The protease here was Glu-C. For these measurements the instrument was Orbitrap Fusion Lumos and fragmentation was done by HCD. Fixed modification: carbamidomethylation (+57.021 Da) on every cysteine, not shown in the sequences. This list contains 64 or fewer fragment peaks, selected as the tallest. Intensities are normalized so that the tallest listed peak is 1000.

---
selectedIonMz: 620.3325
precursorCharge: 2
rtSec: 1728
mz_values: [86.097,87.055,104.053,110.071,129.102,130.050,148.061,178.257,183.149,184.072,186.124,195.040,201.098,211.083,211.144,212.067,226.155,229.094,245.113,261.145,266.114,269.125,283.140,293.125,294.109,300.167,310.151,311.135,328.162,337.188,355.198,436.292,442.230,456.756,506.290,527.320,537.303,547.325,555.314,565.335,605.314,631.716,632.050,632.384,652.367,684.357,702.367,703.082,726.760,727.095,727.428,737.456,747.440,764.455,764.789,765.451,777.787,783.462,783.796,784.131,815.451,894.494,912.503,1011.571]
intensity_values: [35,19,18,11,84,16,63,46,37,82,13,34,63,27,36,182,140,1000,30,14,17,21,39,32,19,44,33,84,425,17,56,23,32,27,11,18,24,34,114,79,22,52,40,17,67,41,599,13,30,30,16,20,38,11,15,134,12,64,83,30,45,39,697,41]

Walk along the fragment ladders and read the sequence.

Precursor m/z 620.3325 at 2+ works out to 1238.650 Da neutral mass.

y series from the C-terminal end, starting value H2O + H+ (19.018):
y1 148.061: +129.043 = E
y2 261.145: +113.084 = L/I
y? 605.314: +344.169 = unidentified residues
y? 702.367: +97.053 = P
y? 815.451: +113.084 = L/I
y? 912.503: +97.052 = P
y? 1011.571: +99.068 = V
Gap between the last y ion and the whole peptide (MH+): 228.09 = a gap consistent with M + P, or N + N

b ladder, read from the N-terminal end, beginning with a proton (1.007):
b2 229.094: +228.087 = a gap consistent with M + P, or N + N
b3 328.162: +99.068 = V

That gives <228.087>VPLP<344.169>LE; these steps do not settle the rest. Mass does not tell L from I, so L stands for either.

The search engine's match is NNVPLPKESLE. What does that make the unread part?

- NN: calculated 228.086, observed 228.087
- KES: calculated 344.170, observed 344.169
Total: 1238.651 Da calculated, 1238.650 Da from the precursor.

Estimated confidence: almost certain, 99%
Interpreted peaks: y1 +E 148.061; y2 +L 261.145; y5 +KES 605.314; y6 +P 702.367; y7 +L 815.451; y8 +P 912.503; y8++ 456.756; y9 +V 1011.571; y9++ 506.290; b2 +NN 229.094; b3 +V 328.162; y1-H2O 130.050; y6-H2O 684.357; y8-H2O 894.494; b2-H2O 211.083; b2-NH3 212.067; b3-H2O 310.151; b3-NH3 311.135; a1 87.055; a2 201.098; a3 300.167; int. PL-CO 183.149; int. PL 211.144; int. PK 226.155; int. PKE-H2O 337.188; int. PKE 355.198; int. PLPK 436.292; int. PKES 442.230; int. PKESL 555.314; int. PLPKE 565.335; int. PLPKES 652.367; Imm-L/I 86.097